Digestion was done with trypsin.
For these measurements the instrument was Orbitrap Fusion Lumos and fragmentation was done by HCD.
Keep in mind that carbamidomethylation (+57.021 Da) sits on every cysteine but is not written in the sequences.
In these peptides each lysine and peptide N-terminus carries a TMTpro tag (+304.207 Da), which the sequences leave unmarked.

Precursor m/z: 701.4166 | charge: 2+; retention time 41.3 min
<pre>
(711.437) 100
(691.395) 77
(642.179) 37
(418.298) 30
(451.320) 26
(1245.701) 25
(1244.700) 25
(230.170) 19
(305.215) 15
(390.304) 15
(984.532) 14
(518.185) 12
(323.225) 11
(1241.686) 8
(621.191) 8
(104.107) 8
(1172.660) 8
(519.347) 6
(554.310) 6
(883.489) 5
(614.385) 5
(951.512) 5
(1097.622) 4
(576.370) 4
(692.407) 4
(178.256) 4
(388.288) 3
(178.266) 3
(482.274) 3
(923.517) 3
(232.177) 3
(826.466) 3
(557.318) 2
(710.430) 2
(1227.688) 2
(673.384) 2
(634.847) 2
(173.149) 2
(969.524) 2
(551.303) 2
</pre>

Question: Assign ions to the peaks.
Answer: y3 711.437 | b4 691.395 | b1 418.298 | y1 451.320 | intact tag 305.215 | a1 390.304 | y6 984.532 | b2 519.347 | y5 883.489 | y2 614.385 | b6 951.512 | b3 576.370 | precursor-H2O^2 692.407 | a6 923.517 | y4 826.466 | b4-H2O 673.384

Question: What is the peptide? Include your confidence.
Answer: ITGDPYK (99%)